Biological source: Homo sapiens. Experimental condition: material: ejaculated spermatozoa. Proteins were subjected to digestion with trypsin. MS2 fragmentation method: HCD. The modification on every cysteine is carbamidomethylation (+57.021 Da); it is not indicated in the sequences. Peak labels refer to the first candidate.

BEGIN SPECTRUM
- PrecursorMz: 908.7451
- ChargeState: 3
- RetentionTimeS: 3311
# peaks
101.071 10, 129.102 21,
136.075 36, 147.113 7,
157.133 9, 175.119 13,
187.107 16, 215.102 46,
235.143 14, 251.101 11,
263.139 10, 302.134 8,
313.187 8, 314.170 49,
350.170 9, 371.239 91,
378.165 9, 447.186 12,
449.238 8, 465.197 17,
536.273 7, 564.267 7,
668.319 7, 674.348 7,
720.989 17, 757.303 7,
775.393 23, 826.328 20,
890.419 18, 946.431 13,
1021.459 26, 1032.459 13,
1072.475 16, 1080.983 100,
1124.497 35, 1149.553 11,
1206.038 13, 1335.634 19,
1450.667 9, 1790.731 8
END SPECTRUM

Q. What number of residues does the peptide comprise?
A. 24 residues.

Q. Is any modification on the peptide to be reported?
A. Negative.

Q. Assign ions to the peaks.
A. 175.12 y1 | 371.24 y3 | 674.35 y6 | 775.39 y7 | 890.42 y8 | 1021.46 y9 | 1149.55 y10 | 1335.63 y11 | 668.32 y11++ | 1450.67 y12 | 946.43 y16++ | 1032.46 y18++ | 1080.98 y19++ | 1124.50 y20++ | 1206.04 y21++ | 215.10 b2 | 314.17 b3 | 564.27 b5 | 1072.48 y19-NH3++ | 187.11 a2 | 536.27 a5 | 235.14 internal VY-CO | 251.10 internal YS | 263.14 internal VY | 350.17 internal VYS | 378.17 internal DVY | 465.20 internal DVYS | 101.07 immonium Q | 136.08 immonium Y

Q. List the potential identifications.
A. VDVYSPGDNQAQDWKMDTSTDPVR
P(correct): 0.99